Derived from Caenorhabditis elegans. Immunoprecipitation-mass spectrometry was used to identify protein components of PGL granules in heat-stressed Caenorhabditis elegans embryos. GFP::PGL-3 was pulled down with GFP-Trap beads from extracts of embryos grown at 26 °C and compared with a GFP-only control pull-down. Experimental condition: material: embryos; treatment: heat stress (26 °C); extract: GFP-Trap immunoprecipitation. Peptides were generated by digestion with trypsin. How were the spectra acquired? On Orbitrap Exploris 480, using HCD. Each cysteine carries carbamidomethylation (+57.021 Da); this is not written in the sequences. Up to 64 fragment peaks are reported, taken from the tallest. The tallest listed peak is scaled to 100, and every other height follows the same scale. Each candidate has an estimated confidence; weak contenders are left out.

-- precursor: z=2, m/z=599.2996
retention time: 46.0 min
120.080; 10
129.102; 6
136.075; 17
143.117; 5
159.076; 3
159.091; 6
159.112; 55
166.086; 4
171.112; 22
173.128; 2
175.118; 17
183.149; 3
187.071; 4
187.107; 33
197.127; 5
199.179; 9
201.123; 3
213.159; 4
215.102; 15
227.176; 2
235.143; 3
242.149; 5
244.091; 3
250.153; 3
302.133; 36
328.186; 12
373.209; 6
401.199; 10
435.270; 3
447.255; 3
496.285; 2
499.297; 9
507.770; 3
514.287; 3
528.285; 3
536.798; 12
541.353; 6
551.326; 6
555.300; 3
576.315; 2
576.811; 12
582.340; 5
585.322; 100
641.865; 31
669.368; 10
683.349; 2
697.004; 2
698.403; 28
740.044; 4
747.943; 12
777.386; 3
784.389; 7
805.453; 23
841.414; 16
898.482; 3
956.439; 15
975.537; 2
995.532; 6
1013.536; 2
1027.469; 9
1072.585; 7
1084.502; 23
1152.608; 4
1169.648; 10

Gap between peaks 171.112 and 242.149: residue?
Between the peaks lies a gap of 71.037, matching alanine (A), for which the residue mass is 71.037.

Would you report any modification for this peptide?
Negative.

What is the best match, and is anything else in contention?
LGADGDSFFLR
P(correct): 0.99
Also possible: nothing close

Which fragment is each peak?
y1 +R = 175.118 | y3 +FL = 435.270 | y4 +F = 582.340 | y5 +S = 669.368 | y6 +D = 784.389 | y7 +G = 841.414 | y8 +D = 956.439 | y9 +A = 1027.469 | y10 +G = 1084.502 | b2 +LG = 171.112 | b3 +A = 242.149 | a2 = 143.117 | internal GAD = 244.091 | Imm-F = 120.080

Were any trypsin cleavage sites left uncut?
No.

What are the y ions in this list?
y1, y3, y4, y5, y6, y7, y8, y9 and y10.